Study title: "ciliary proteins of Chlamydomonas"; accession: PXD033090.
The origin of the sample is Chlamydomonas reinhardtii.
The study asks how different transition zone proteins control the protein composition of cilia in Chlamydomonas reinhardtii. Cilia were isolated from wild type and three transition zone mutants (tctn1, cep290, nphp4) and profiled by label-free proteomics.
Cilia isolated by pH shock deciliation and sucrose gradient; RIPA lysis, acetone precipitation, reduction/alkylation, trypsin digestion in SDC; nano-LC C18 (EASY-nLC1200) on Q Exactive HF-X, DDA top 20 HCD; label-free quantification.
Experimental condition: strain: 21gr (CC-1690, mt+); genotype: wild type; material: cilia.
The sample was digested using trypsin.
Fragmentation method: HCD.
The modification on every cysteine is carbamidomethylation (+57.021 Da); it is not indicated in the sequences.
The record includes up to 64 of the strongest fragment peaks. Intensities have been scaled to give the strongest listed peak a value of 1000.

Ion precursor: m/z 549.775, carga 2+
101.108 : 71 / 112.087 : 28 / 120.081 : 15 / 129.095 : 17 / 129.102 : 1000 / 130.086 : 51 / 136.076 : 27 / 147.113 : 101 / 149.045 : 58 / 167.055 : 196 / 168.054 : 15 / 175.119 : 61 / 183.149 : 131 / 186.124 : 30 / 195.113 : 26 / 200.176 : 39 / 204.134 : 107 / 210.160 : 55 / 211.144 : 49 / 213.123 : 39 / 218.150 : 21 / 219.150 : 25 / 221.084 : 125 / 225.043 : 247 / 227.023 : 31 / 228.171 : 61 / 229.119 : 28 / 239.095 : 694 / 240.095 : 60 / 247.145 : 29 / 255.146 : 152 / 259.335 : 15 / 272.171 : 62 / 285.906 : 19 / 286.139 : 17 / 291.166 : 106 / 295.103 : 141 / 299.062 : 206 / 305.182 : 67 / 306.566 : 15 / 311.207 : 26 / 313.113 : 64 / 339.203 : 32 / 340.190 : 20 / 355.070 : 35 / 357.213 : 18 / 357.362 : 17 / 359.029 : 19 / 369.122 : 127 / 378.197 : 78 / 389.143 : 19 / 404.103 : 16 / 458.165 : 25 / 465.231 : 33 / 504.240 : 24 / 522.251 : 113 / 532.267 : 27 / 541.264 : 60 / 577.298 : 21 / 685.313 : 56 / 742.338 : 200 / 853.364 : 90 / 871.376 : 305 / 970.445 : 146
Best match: KVEGYGSSSGK, near certain
Chemical formula: C46H75N13O18
Intensity explained: 50%
Stretches of unproven order: none
Fragment matches: {"y1 +K": 147.113, "y2 +G": 204.134, "y3 +S": 291.166, "y4 +S": 378.197, "y5 +S": 465.231, "y6 +G": 522.251, "y7 +Y": 685.313, "y8 +G": 742.338, "y9 +E": 871.376, "y10 +V": 970.445, "b2 +KV": 228.171, "b3 +E": 357.213, "b5 +GY": 577.298, "y1-H2O": 129.102, "y1-NH3": 130.086, "y2-H2O": 186.124, "y6-H2O": 504.240, "y9-H2O": 853.364, "b2-H2O": 210.160, "b2-NH3": 211.144, "b3-H2O": 339.203, "b3-NH3": 340.190, "a1": 101.108, "a2": 200.176, "parent-NH3^2": 541.264, "internal-VEG": 286.139, "immonium Y": 136.076}